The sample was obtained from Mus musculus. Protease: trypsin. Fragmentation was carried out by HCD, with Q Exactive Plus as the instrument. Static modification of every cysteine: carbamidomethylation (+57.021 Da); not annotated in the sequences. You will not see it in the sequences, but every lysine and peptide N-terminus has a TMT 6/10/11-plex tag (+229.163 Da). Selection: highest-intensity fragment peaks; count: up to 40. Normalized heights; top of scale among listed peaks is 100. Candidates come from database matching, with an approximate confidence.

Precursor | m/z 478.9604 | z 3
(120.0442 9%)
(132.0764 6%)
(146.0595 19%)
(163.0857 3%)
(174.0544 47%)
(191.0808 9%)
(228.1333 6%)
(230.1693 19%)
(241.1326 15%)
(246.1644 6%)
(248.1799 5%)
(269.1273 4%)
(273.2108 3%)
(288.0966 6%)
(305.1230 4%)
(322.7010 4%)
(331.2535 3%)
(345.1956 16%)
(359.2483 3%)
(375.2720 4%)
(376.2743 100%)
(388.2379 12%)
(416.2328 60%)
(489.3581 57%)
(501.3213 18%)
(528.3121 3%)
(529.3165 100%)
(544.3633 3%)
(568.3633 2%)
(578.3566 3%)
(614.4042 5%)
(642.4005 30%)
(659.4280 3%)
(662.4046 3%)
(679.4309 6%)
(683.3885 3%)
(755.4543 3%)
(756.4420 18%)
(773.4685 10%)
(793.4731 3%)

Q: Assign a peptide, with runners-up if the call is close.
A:
- DALLNW[Trp->Kynurenin]LK 0.90

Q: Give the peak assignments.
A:
y1: 376.2743
y2: 489.3581
y3: 679.4309
y4: 793.4731
b1: 345.1956
b2: 416.2328
b3: 529.3165
b4: 642.4005
b5: 756.4420
y1-NH3: 359.2483
y3-NH3: 662.4046
a2: 388.2379
a3: 501.3213
a4: 614.4042
int LN: 228.1333
int NW[Trp->Kynurenin]: 305.1230
whole tag: 230.1693